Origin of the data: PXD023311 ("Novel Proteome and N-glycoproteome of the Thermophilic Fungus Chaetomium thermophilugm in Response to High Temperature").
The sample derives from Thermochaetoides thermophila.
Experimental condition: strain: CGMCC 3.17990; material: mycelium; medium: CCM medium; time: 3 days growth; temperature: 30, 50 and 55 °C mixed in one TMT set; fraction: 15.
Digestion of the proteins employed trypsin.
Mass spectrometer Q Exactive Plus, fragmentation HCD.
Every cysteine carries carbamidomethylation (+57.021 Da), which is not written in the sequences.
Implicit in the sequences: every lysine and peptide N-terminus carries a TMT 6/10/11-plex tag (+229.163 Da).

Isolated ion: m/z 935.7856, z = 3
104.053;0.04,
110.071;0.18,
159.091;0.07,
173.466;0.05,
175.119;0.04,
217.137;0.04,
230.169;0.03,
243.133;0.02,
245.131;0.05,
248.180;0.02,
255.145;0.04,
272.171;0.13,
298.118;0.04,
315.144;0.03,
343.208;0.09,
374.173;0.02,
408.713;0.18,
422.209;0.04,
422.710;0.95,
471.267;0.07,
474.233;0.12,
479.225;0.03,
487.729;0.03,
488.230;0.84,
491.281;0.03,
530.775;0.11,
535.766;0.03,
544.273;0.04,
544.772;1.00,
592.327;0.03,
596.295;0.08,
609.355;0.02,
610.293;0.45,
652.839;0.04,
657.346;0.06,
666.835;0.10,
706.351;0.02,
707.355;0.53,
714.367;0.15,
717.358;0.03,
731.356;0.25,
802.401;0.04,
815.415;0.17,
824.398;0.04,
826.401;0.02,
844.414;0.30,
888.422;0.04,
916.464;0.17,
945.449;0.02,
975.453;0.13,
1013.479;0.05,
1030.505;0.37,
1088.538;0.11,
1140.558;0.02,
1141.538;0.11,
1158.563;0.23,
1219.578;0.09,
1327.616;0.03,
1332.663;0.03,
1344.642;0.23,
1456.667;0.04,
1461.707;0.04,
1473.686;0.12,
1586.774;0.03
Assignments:
104.05,M immonium
110.07,H immonium
159.09,W immonium
175.12,y1
217.14,int ML-CO
230.17,intact tag
243.13,int IE
245.13,int ML
255.15,y2-NH3
272.17,y2
315.14,int WQ
343.21,y3
374.17,int MIE
422.71,b5²⁺
471.27,y4
479.23,b6-H2O²⁺
488.23,b6²⁺
491.28,b2
535.77,b7-H2O²⁺
544.77,b7²⁺
592.33,b3
610.29,b8²⁺
657.35,y5
666.84,b9²⁺
707.36,b4
714.37,y6
731.36,b10²⁺
815.42,y7
824.40,b11²⁺
826.40,b5-H2O
844.41,b5
888.42,b12²⁺
916.46,y8
945.45,b13²⁺
975.45,b6
1013.48,y9-NH3
1030.51,y9
1088.54,b7
1140.56,y10-H2O
1141.54,y10-NH3
1158.56,y10
1219.58,b8
1327.62,y11-NH3
1332.66,b9
1344.64,y11
1456.67,y12-NH3
1461.71,b10
1473.69,y12
1586.77,y13
Sequence: NFTDHMLMIEWQNTTGWQAPR
Probability: 99%
Molecular formula: C122[13C]4H186N33[15N]O35S2
Theoretical neutral mass: 2804.3366 Da
Precursor mass error: -0.6 ppm
Protein: Branched-chain-amino-acid aminotransferase (CTHT_0042870, G0SAN1)
Protein positions: 76-96
Organism: Chaetomium thermophilum
Measured neutral mass: 2804.335 Da